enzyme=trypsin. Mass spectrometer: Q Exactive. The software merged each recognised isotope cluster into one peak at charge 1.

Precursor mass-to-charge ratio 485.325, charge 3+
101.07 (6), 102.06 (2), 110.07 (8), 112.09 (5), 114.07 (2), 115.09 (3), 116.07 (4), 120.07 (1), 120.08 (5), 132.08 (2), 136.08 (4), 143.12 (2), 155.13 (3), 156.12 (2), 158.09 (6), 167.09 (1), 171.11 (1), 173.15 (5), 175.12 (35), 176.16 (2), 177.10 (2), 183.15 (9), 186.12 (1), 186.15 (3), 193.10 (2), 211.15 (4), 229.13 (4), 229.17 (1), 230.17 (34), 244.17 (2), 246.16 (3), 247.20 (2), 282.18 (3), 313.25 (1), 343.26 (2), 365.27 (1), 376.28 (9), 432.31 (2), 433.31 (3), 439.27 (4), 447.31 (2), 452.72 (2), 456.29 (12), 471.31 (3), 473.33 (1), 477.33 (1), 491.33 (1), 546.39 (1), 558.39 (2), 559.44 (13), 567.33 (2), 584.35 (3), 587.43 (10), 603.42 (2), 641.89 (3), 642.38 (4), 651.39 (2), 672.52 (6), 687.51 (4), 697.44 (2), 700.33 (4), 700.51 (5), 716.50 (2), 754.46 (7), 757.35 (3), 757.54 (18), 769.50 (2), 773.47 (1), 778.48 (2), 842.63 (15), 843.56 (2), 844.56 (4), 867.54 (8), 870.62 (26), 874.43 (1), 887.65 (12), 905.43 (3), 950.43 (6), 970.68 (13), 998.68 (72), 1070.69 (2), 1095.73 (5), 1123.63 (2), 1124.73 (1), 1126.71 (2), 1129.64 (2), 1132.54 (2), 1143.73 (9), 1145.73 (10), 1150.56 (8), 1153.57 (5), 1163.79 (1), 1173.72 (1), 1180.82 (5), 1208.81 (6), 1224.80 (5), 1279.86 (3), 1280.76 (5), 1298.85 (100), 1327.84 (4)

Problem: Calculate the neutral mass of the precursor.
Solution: Computed: 1452.953 Da. Method: (m/z − 1.00728) × 3.

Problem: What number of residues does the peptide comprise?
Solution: Its length is 9 residues.

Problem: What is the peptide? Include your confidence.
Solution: (+229.16)-K(+229.16)LGLQPIAR - 99%

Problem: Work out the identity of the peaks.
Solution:
101.07,Imm-Q
112.09,Imm-R-17
158.09,y(1)-17
175.12,y(1)
229.13,y(2)-17
230.17,intact tag
246.16,y(2)
282.18,int PIA
439.27,y(4)-17
456.29,y(4)
491.33,b(5)-17(2+)
559.44,a(1)
567.33,y(5)-17
584.35,y(5)
587.43,b(1)
672.52,a(2)
697.44,y(6)
700.51,b(2)
754.46,y(7)
757.54,b(3)
842.63,a(4)
867.54,y(8)
870.62,b(4)
970.68,a(5)
998.68,b(5)
1095.73,b(6)
1180.82,a(7)
1208.81,b(7)
1279.86,b(8)

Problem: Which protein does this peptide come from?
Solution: Acetyl-CoA C-acyltransferase (H16_A0170, Q0KF99), residues 266 to 274.